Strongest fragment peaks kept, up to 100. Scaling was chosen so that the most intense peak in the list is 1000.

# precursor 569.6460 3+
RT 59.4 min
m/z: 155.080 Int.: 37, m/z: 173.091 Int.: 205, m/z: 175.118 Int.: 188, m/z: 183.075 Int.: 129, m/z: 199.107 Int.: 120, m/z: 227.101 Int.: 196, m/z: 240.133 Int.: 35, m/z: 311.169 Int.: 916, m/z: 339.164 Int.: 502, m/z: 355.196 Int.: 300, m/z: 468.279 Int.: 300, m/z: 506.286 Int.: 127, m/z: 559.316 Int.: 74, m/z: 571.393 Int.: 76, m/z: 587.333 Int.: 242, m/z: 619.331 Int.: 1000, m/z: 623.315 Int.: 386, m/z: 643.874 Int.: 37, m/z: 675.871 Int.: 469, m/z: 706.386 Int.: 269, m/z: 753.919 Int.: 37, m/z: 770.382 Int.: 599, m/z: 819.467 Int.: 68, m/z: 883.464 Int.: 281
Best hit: EAGVLPEKLFTSM(+15.99)LR [0.99]
Mods: oxidation on M13
Mass error: +5.2 ppm
Bond coverage: 8 of 14
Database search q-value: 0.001
Observed mass: 1705.916 Da
Annotation:
ion	m/z
y1	175.118
y5	623.315
y6	770.382
y7	883.464
y8^2+	506.286
y10^2+	619.331
y11^2+	675.871
y13^2+	753.919
y5-CH4SO	559.316
y6-CH4SO	706.386
y7-CH4SO	819.467
y10-CH4SO^2+	587.333
y11-CH4SO^2+	643.874
b2-H2O	183.075
b4-H2O	339.164
a2	173.091
internal PE-CO	199.107
internal PE	227.101
internal PEK	355.196
internal LPEK	468.279

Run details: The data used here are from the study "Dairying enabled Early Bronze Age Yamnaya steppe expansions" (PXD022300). Sample conditions: organism: Homo sapiens; material: dental calculus (ancient). Proteolytic enzyme: trypsin. Acquisition instrument: Q Exactive HF.